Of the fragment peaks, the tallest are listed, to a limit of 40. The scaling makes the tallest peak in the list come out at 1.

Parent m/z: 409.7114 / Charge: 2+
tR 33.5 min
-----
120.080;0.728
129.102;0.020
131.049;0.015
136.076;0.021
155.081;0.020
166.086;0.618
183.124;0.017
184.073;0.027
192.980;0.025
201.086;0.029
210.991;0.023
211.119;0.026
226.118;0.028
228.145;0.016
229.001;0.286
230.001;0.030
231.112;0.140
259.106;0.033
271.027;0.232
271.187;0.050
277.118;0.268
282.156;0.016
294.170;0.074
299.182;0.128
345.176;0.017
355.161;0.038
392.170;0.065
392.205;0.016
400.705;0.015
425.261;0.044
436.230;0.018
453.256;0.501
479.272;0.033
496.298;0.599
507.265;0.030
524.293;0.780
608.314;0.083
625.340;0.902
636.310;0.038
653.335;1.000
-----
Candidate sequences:
1. RAAPGAEF - 0.99
Modifications: none
Matched intensity: 84%
Protein match: Non-POU domain-containing octamer-binding protein (NONO, Q15233)
Protein positions: 456-463
Observed mass: 817.408 Da
Marked peaks:
- b7, 653.335
- a7, 625.340
- b6, 524.293
- imm(F), 120.080
- y1, 166.086
- a6, 496.298
- b5, 453.256
- y2-H2O, 277.118
- b3, 299.182
- a3, 271.187
- a5, 425.261
- b7-NH3, 636.310
- int. PGAE, 355.161
- b6-NH3, 507.265
- int. AE, 201.086
- int. APG, 226.118
- b2-NH3, 211.119
- int. PG, 155.081
- b5-NH3, 436.230
- b2, 228.145
- b3-NH3, 282.156
- precursor-H2O^2+, 400.705

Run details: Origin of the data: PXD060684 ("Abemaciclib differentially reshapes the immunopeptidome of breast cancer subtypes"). The sample derives from Homo sapiens. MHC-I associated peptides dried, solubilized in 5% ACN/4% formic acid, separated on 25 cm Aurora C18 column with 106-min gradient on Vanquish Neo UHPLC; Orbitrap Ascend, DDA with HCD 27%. Experimental condition: strain: CAMA-1; material: cell line; health: breast adenocarcinoma (HR+); treatment: abemaciclib. Digestion enzyme: none used. MS/MS acquired on LTQ FT.